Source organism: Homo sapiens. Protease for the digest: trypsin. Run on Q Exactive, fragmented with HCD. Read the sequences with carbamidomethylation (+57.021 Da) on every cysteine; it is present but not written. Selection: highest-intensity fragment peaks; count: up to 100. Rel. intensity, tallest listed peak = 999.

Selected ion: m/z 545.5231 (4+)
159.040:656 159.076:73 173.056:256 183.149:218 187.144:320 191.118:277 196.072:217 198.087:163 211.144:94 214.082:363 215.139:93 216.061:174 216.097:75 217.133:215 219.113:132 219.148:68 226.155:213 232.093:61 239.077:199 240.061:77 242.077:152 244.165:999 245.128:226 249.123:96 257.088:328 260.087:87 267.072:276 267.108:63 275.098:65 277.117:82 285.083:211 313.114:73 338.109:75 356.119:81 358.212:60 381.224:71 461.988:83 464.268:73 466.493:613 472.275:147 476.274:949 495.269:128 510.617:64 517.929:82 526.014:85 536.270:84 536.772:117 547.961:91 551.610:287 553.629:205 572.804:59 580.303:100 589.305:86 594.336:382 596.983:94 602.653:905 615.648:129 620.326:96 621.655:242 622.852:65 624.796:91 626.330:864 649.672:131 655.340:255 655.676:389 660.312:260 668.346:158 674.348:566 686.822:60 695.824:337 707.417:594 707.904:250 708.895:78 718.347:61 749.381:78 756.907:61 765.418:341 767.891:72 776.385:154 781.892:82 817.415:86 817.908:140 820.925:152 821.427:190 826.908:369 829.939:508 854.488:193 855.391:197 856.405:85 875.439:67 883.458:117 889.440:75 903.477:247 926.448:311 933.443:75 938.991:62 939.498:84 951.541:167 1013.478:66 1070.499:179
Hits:
1. (carb)-DGSAFEDGLRHPFIVNHPK - 0.75
Precursor neutral mass: 2178.063 Da
Interpreted peaks:
ion	m/z
b1	159.040
int. SA	159.076
int. DG	173.056
y3^2+	191.118
int. GSA-18	198.087
b2	216.061
int. GSA	216.097
int. PF-28	217.133
int. AF	219.113
y2-18	226.155
y2	244.165
int. PF	245.128
int. FE-28	249.123
a3	275.098
int. FE	277.117
b3-18	285.083
b4-18	356.119
int. PFI	358.212
y3	381.224
y12^3+	472.275
y8^2+	476.274
y4	495.269
y13^3+	510.617
y14^3+	553.629
y5	594.336
y15^3+	602.653
y10^2+	622.852
y16^3+	626.330
y17^3+	655.340
y17^3+ iso1	655.676
y18^3+	674.348
y6	707.417
y12^2+	707.904
y13-17^2+	756.907
y13^2+	765.418
y14-17^2+	821.427
y14^2+	829.939
y7	854.488
y15^2+	903.477
y16^2+	938.991
y16^2+ iso1	939.498
y8	951.541